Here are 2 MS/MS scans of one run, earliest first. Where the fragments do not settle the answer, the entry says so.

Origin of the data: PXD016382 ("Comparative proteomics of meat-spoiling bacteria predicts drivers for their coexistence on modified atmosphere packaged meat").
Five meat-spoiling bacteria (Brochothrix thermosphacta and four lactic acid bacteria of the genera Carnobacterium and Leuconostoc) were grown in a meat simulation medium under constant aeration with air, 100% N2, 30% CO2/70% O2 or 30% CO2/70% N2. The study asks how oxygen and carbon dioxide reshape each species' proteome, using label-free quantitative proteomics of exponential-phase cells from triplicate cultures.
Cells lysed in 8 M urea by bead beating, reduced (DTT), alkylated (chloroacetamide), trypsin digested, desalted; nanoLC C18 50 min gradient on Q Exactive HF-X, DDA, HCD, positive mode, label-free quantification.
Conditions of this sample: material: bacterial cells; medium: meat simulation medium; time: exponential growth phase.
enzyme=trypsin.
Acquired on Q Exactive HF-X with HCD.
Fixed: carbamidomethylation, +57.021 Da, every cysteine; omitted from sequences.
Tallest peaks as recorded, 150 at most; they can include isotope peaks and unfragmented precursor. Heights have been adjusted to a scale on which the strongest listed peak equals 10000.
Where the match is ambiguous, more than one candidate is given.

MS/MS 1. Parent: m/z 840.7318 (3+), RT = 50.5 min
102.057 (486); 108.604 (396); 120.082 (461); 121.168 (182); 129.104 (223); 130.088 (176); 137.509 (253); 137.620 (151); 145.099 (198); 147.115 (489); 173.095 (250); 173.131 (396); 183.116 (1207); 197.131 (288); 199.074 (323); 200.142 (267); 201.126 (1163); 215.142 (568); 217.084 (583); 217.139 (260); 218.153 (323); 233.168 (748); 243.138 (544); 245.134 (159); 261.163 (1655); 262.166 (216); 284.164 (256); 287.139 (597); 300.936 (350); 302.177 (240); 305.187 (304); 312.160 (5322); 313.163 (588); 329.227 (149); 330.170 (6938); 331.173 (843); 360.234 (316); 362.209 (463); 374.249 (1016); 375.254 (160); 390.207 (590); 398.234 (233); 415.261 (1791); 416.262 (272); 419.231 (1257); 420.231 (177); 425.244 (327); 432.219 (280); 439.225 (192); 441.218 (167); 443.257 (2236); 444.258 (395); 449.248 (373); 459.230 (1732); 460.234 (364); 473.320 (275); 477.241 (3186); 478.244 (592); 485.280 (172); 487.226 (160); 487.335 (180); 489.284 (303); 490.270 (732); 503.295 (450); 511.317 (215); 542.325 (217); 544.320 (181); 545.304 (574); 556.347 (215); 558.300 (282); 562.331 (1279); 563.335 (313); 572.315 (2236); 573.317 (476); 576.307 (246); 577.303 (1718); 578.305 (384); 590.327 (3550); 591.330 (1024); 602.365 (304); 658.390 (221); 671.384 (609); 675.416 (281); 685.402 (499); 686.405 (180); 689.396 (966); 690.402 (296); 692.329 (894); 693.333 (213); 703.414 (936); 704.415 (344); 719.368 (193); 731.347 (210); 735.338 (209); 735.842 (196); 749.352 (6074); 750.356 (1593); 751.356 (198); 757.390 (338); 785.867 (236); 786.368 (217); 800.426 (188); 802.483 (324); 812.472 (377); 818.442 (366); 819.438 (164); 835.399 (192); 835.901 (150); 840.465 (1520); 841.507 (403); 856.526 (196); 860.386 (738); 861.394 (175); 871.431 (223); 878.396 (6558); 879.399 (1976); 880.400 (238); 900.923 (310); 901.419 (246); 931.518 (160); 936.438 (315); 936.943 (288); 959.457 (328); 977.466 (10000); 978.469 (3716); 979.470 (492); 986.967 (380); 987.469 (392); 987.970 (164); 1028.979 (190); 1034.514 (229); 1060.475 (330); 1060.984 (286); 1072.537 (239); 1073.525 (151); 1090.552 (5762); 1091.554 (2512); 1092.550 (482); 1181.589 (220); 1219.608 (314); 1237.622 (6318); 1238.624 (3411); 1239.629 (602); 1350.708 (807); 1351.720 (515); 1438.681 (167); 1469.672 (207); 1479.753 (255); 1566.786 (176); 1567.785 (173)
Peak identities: y(1) (147.115), y(3) (439.225), y(12) (1469.672), y(12)++ (735.338), y(13)++ (785.867), y(14)++ (835.399), y(15)++ (900.923), y(16)++ (936.438), y(17)++ (986.967), y(18)++ (1060.475), b(2) (173.095), b(3) (287.139), y(1)-H2O (129.104), y(1)-NH3 (130.088), a(2) (145.099), imm E (102.057), imm F (120.082), y(12)++ iso1 (735.842), y(13)++ iso1 (786.368), y(14)++ iso1 (835.901), y(15)++ iso1 (901.419), y(16)++ iso1 (936.943), y(17)++ iso1 (987.469), y(17)++ iso2 (987.970), y(18)++ iso1 (1060.984)
Candidate sequences:
- TANIM[Oxidation]TAMVTPFDDRGDIDYEK at M+1 - 0.98
Modified residues: oxidation on M5
Molecular formula: C107H167N27O39S2
Calculated monoisotopic mass: 2518.1356 Da
Explained intensity: 6%
Backbone bonds with an ion: 11 of 21
Order taken from the database: T1-A2, P11-D19, Y20-E21

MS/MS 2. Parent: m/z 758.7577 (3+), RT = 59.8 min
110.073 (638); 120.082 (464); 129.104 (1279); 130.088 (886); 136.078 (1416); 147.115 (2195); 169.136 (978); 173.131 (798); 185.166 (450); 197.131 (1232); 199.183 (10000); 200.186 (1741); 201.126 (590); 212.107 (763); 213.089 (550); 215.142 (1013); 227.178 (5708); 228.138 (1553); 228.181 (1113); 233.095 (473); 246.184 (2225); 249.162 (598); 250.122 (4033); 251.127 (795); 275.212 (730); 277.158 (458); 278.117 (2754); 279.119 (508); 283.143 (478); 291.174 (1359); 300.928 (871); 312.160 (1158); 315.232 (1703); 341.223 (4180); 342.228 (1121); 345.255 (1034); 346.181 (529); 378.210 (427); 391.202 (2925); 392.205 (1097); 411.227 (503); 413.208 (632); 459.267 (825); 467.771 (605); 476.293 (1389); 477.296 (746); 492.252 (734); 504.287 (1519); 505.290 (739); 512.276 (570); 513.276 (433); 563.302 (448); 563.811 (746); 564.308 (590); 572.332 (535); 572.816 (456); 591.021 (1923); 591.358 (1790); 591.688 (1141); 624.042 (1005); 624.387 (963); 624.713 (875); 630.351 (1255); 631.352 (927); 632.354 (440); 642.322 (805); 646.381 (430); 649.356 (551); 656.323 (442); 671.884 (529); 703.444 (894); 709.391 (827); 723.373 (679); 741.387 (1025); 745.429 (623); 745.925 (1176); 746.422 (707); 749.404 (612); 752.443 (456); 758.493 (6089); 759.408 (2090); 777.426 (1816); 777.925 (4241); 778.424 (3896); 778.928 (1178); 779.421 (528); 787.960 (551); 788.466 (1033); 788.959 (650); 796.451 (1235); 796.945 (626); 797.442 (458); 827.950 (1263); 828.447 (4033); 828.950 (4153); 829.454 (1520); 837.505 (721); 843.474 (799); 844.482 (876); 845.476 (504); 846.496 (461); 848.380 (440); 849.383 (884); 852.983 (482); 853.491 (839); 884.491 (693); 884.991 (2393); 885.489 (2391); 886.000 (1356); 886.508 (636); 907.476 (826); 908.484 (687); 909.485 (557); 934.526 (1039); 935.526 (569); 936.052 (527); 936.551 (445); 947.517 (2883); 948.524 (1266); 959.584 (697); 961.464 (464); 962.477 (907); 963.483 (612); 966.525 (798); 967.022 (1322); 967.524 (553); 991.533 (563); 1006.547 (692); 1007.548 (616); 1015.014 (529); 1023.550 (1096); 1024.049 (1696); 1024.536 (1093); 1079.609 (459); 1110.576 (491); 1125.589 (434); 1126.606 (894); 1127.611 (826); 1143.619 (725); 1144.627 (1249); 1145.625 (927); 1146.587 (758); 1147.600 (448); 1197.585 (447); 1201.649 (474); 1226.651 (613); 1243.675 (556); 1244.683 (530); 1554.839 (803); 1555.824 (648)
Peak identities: y(1) (147.115), y(2) (246.184), y(3) (345.255), y(3)++ (173.131), y(9) (1006.547), y(10) (1143.619), y(14)++ (777.426), y(15)++ (827.950), y(16)++ (884.491), b(2) (227.178), b(3) (341.223), b(4) (504.287), y(1)-H2O (129.104), y(1)-NH3 (130.088), y(14)-CH4SO++ (745.429), a(2) (199.183), a(4) (476.293), internal PDV (312.160), internal YIT (378.210), internal LNY (391.202), internal PDVV (411.227), internal TPDV (413.208), internal NYIT (492.252), imm H (110.073), imm Y (136.078), a(2) iso1 (200.186), b(2) iso1 (228.181), b(3) iso1 (342.228), internal LNY iso1 (392.205), a(4) iso1 (477.296), b(4) iso1 (505.290), y(14)-CH4SO++ iso1 (745.925), y(14)-CH4SO++ iso2 (746.422), y(14)++ iso1 (777.925), y(14)++ iso2 (778.424), y(14)++ iso3 (778.928), y(15)++ iso1 (828.447), y(15)++ iso2 (828.950), y(15)++ iso3 (829.454), y(16)++ iso1 (884.991), y(16)++ iso2 (885.489), y(9) iso1 (1007.548), y(10) iso1 (1144.627), y(10) iso2 (1145.625)
Candidate sequences:
- LLNYITPDVVHVMM[Oxidation]NGIVVK at M+3 - 0.55
- LLNYITPDVVHVM[Oxidation]MNGIVVK at M+3 - 0.40
The peaks do not settle the modification site.